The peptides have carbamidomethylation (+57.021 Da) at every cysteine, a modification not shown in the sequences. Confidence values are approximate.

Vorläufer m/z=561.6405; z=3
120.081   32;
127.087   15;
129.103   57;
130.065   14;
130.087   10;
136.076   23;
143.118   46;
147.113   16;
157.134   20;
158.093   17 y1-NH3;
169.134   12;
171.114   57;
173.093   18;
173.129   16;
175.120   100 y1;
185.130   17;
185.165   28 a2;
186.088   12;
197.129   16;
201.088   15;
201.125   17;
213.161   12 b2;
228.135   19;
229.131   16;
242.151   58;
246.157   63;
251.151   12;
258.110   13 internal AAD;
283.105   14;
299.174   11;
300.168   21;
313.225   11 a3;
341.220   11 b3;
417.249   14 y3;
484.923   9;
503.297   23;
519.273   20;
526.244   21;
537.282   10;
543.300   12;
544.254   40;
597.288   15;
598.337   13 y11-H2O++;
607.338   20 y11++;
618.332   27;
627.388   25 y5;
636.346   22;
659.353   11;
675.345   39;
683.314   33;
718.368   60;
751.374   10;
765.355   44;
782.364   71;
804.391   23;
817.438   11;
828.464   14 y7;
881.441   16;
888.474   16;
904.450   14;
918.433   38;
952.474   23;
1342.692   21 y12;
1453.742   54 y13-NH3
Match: VLQEAADKSNPLIER
Reliability: 0.99
Other contenders: none
Monoisotopic mass: 1681.8999 Da
Precursor error: -0.1 ppm
Explained intensity: 22%
Bonds covered: 7 of 14
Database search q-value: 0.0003
Precursor neutral mass: 1681.900 Da
Residues whose order the peaks leave open: V1-L2, A5-K8, S9-N10, P11-L12, I13-E14

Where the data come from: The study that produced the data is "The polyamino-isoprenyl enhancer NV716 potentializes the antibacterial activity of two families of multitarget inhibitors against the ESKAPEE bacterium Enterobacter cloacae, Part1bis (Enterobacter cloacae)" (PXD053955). The biological source of the sample is Enterobacter cloacae. Sample details: strain: ATCC 23355; material: cell lysate; extract: streptavidin enrichment of click-labelled proteins. Proteins were subjected to digestion with trypsin. The instrument used was Q Exactive Plus. Peaks come from MaxQuant's processed lists, in which most multiply charged fragments are given as 1+.